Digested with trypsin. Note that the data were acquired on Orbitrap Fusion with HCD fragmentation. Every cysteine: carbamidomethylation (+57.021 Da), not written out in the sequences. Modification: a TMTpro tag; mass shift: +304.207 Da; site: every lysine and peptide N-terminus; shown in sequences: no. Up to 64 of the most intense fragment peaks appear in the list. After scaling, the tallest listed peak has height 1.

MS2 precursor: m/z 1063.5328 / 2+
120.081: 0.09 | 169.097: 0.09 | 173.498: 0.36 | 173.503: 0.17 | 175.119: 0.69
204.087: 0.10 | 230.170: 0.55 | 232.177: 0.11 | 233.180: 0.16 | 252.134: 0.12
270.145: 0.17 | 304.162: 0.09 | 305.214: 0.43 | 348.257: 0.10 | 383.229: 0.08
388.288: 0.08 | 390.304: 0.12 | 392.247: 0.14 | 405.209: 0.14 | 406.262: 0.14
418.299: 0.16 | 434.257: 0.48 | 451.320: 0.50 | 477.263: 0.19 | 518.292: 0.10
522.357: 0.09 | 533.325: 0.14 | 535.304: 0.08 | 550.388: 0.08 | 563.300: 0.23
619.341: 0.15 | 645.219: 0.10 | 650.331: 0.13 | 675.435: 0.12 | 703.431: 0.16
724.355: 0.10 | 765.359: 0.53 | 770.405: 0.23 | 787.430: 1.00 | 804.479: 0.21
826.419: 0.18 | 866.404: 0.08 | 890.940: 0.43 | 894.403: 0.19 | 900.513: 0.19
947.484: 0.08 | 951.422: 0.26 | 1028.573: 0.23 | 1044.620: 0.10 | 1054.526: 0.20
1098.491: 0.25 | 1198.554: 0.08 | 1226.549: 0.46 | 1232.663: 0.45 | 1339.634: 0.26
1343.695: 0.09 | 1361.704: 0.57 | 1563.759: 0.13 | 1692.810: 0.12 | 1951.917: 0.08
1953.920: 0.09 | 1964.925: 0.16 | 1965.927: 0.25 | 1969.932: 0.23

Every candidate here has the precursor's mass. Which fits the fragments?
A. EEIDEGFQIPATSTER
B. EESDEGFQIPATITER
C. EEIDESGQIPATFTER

B (EESDEGFQIPATITER). Matched b and y ion counts: 8 for A, 21 for B and 9 for C.

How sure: 0.99
Fragment ions:
y1 175.12
y2 304.16
y3 405.21
y4 518.29
y5 619.34
y7 787.43
y8 900.51
y9 1028.57
y11 1232.66
y12 1361.70
y14 1563.76
y15 1692.81
b1 434.26
b2 563.30
b3 650.33
b4 765.36
b5 894.40
b6 951.42
b7 1098.49
b8 1226.55
b9 1339.63
y7-17 770.41
y12-18 1343.70
a1 406.26
a2 535.30
a5 866.40
a8 1198.55
precursor-18^2+ 1054.53
int. PA 169.10
int. PAT-18 252.13
int. PAT 270.15
int. IPAT 383.23
imm(F) 120.08
intact tag 305.21